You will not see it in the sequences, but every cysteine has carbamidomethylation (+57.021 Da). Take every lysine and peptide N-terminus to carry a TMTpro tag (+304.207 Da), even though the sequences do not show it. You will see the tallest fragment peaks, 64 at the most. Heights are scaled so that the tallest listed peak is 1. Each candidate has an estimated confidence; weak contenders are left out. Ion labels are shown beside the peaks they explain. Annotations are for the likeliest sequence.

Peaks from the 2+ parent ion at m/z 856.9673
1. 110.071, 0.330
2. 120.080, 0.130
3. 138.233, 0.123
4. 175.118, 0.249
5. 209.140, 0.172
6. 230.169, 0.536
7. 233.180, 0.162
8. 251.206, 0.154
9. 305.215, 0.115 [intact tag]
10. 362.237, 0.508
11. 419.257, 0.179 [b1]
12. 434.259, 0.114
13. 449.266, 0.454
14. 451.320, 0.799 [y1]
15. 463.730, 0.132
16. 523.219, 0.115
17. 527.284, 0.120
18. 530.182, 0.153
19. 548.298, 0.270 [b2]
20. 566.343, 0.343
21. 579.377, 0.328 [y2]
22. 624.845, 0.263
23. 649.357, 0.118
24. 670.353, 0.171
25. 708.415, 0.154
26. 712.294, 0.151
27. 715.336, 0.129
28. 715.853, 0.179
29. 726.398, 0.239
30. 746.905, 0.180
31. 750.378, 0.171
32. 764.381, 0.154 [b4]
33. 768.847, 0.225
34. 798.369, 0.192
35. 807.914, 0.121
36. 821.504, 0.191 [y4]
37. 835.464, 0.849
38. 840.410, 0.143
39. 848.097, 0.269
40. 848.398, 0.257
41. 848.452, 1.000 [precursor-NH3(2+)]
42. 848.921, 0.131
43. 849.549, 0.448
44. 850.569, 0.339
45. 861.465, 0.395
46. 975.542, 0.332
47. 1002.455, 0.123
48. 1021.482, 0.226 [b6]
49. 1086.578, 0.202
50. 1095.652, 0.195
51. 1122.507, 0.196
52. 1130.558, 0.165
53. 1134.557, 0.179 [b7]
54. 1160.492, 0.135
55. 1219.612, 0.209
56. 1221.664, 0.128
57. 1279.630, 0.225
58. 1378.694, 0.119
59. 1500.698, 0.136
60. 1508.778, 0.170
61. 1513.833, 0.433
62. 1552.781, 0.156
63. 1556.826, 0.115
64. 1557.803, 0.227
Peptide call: NEESQEIQK (very strong, 99%)
Mods: only the fixed ones
Monoisotopic mass: 1711.9238 Da
Precursor mass error: -2.2 ppm
Share of listed intensity explained: 22%
Protein match: Rho-associated protein kinase 2 (ROCK2, O75116)
Location: 439-447
Species: Homo sapiens
Precursor neutral mass: 1711.920 Da

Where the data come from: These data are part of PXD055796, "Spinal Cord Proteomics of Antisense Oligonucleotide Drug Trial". In terms of species, the sample is from Homo sapiens. Digestion enzyme: trypsin. The mass spectrometer used was Orbitrap Astral, with HCD as the fragmentation method.